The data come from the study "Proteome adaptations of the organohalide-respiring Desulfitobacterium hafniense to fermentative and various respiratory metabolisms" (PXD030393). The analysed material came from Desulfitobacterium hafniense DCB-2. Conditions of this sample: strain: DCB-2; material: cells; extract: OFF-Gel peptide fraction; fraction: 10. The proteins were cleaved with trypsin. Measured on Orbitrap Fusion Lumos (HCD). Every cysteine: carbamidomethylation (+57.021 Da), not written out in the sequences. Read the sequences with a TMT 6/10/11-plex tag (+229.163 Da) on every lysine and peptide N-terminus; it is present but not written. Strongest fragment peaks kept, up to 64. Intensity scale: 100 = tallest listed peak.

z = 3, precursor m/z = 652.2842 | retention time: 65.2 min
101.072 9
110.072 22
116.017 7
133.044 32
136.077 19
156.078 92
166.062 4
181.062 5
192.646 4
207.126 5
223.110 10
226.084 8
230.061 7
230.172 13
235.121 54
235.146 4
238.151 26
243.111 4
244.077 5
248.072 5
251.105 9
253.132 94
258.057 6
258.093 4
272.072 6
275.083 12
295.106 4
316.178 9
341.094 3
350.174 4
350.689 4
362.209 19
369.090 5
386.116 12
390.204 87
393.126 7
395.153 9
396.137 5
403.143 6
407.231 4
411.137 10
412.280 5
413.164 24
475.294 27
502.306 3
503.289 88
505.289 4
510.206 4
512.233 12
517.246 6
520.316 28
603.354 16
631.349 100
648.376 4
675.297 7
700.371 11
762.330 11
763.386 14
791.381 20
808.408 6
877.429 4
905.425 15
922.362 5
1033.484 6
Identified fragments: 156.078 -> y1; 253.132 -> y2; 413.164 -> y3; 512.233 -> y4; 675.297 -> y5; 762.330 -> y6; 922.362 -> y7; 390.204 -> b1; 503.289 -> b2; 631.349 -> b3; 791.381 -> b4; 905.425 -> b5; 1033.484 -> b6; 235.121 -> y2-H2O; 395.153 -> y3-H2O; 362.209 -> a1; 475.294 -> a2; 603.354 -> a3; 763.386 -> a4; 877.429 -> a5; 223.110 -> internal SY-CO; 230.061 -> internal CS-H2O; 243.111 -> internal NQ; 248.072 -> internal CS; 251.105 -> internal SY; 258.093 -> internal CP; 275.083 -> internal CN; 350.174 -> internal SYV; 393.126 -> internal CSY-H2O; 403.143 -> internal QCN; 411.137 -> internal CSY; 510.206 -> internal CSYV; 101.072 -> Q immonium; 110.072 -> H immonium; 133.044 -> C(cam) immonium; 136.077 -> Y immonium; 230.172 -> intact tag
Top candidate: CIQCNQCSYVCPH [confident]
Modified residues: only the fixed ones
Monoisotopic mass: 1953.8157 Da
Error: +7.7 ppm
Explained intensity: 82%
Backbone bonds with an ion: 12 of 12
From protein: Pyruvate:ferredoxin oxidoreductase (Dhaf_0054, B8FY18)
Protein positions: 691-703
Species: Desulfitobacterium hafniense
Peptide ends: one end was not made by the enzyme
Residues whose order the peaks leave open: none